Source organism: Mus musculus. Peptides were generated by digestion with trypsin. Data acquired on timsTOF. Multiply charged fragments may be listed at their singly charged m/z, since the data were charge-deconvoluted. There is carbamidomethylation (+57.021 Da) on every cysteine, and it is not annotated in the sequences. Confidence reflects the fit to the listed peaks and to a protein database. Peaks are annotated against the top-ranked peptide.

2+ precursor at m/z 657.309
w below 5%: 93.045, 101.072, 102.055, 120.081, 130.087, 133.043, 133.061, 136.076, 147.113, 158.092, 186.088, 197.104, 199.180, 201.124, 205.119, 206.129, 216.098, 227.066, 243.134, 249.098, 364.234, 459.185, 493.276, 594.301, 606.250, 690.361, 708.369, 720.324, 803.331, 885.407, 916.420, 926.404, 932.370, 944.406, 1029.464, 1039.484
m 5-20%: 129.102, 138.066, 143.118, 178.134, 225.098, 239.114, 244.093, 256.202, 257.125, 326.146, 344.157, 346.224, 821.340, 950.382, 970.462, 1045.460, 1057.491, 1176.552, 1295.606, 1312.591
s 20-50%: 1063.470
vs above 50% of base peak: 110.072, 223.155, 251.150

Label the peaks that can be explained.
110.072 imm(H) | 223.155 a2+ | 251.150 b2+ | 1063.470 y9+ | 257.125 y2+ | 346.224 b3-H2O+ | 1045.460 y9-H2O+ | 344.157 y3+ | 225.098 internal SH | 326.146 y3-H2O+ | 239.114 y2-H2O+ | 1176.552 y10+ | 970.462 b8+ | 821.340 y7+ | 950.382 y8+ | 1057.491 b9+ | 364.234 b3+ | 459.185 y4+ | 120.081 imm(F) | 606.250 y5+ | 803.331 y7-H2O+ | 1039.484 b9-H2O+ | 216.098 internal SQ | 493.276 b4+ | 708.369 b6+ | 102.055 y1-H2O+ | 101.072 imm(Q) | 932.370 y8-H2O+ | 690.361 b6-H2O+ | 197.104 internal SH-CO | 243.134 internal LE

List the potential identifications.
HILESQFDSHT
Match confidence: 0.99

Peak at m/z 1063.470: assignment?
The ion observed at m/z 1063.470 is y9+. It represents the last 9 residues (LESQFDSHT), charge 1+.

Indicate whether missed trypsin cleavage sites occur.
No missed sites.